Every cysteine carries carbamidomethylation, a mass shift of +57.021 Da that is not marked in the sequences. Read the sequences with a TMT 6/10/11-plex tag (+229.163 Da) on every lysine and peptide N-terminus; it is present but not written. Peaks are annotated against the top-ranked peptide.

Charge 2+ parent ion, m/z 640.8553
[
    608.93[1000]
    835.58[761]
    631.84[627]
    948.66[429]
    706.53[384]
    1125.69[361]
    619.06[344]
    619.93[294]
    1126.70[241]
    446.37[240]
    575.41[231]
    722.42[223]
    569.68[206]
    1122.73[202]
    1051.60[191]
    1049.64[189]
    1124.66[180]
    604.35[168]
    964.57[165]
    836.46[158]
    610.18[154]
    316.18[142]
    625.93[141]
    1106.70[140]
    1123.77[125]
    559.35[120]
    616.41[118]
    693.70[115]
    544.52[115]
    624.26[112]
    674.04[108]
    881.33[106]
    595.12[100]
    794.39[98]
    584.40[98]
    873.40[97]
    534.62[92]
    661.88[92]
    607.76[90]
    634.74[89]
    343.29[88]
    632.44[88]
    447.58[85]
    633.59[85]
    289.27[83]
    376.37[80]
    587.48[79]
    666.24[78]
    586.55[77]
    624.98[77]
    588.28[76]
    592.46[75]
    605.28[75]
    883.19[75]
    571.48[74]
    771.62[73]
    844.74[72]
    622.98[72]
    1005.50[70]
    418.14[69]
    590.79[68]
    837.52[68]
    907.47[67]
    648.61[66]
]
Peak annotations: 559.35 (y5+), 706.53 (y6+ +F), 835.58 (y7+ +E), 964.57 (y8+ +E), 575.41 (b3+ +SEE), 722.42 (b4+ +F), 948.66 (b6+ +LI), 1049.64 (b7+ +T), 1106.70 (b8+ +G), 289.27 (a1+), 446.37 (b2+ or y4+), 631.84 (parent-H2O++), 836.46 (y7+ isotope)
What it could be:
1) SEEFLITGR [99%]
Modified residues: only the fixed ones | Molecular formula: C54[13C]4H94N13[15N]O18 | Explained intensity: 35% | Cleavages seen: 7 of 8 | Protein match: Metalloproteinase inhibitor 1 (Timp1, P12032) | Location: 104-112 | Species: Mus musculus | Neutral mass: 1279.696 Da | Order taken from the database: none

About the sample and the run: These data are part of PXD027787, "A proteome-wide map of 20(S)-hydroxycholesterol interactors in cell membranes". Biological source: Mus musculus. Recorded for this sample: strain: NIH3T3; material: cell lysate; extract: biotinylated 20(S)-hydroxycholesterol probe pulldown; method: TMT10plex labelling, real-time search. Protease: trypsin. The fragments were produced by CID. Fragment m/z values are accurate only to about 0.5.